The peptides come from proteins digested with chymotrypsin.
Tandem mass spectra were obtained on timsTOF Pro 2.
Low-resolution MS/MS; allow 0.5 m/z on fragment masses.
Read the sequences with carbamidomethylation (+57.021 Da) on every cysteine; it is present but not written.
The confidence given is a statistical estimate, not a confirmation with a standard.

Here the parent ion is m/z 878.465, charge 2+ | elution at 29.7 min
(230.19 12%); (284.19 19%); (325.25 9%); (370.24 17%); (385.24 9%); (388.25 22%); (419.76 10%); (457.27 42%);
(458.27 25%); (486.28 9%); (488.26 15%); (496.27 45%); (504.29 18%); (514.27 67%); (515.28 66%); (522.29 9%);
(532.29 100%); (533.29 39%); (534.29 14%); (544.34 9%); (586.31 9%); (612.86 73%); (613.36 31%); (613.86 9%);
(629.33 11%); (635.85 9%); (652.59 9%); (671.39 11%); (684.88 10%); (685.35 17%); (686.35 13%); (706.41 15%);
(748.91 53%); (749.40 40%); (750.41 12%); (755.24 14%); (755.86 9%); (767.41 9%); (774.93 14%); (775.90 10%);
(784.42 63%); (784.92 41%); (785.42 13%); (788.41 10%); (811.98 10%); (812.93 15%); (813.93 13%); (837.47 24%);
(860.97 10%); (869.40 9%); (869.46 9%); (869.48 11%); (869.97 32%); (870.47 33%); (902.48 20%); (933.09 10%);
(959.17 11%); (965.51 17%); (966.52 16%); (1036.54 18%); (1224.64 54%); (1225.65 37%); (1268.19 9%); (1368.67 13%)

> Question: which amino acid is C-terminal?
The residue is leucine or isoleucine (L/I).

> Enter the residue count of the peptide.
A total of 18 residues.

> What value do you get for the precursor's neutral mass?
It is 1754.915 Da, since (m/z − 1.00728) × 2 gives that value.

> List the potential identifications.
TSLTEPPKGPGFGVQAGL, probability 0.99

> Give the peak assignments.
284.19: b3-H2O; 370.24: y4-H2O; 385.24: b4-H2O; 388.25: y4; 504.29: a5; 514.27: b5-H2O; 532.29: b5; 533.29: b5 13C; 544.34: y6; 612.86: y13^2; 629.33: b6; 748.91: b15^2; 784.42: y16^2 or b16^2; 837.47: b8-NH3; 869.48: precursor-H2O^2; 902.48: y10; 1224.64: y13; 1225.65: y13 13C; 1368.67: b14

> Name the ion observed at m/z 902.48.
Ion: y10. m/z: 902.48. Corresponds to the last 10 residues (GPGFGVQAGL), charge 1+.

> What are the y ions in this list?
y4, y6, y10 and y13.